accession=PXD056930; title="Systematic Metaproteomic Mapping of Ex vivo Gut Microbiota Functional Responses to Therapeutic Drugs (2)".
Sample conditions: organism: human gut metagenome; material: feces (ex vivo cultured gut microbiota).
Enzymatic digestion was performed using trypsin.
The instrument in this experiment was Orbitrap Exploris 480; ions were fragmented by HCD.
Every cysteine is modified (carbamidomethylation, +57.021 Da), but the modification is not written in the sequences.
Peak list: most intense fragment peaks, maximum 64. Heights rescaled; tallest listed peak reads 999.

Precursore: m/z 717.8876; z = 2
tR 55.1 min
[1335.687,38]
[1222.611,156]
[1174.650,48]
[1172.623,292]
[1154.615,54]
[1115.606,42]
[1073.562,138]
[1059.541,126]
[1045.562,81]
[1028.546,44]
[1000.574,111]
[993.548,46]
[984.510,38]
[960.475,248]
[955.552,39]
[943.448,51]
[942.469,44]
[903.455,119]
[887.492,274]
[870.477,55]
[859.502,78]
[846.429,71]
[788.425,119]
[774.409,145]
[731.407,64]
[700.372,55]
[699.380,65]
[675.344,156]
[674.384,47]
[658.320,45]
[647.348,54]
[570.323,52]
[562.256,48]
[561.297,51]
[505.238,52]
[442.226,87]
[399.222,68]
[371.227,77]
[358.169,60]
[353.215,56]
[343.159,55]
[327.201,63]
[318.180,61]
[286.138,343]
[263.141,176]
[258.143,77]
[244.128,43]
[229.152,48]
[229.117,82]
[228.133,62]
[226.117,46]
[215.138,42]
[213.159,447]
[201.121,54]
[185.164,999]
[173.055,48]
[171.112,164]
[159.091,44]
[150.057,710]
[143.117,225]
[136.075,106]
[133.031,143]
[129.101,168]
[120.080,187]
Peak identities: y1 +M at 150.06 | y2 +L at 263.14 | y9 at 993.55 | y11 +ND at 1222.61 | y12 +L at 1335.69 | b2 +VL at 213.16 | b3 +N at 327.20 | b4 +D at 442.23 | b5 +K at 570.32 | b7 +FG at 774.41 | b8 +I at 887.49 | b9 +L at 1000.57 | b10 +D at 1115.61 | b11 +G at 1172.62 | b6-18 at 699.38 | b11-18 at 1154.62 | a2 at 185.16 | a8 at 859.50 | internal-GI-28 at 143.12 | internal-GI at 171.11 | internal-DG at 173.06 | internal-LD-28 at 201.12 | internal-LN at 228.13 | internal-LD at 229.12 | internal-DK at 244.13 | internal-LDG at 286.14 | internal-FGI at 318.18 | internal-LND at 343.16 | internal-NDK at 358.17 | internal-GILD at 399.22 | internal-NDKF at 505.24 | Imm-F at 120.08
Peptide call: VLNDKFGILDGLM (confidence 0.99)
Molecular formula: C65H107N15O19S
Error: +1.3 ppm
Matched intensity: 68%
Peptide ends: one end was not made by the enzyme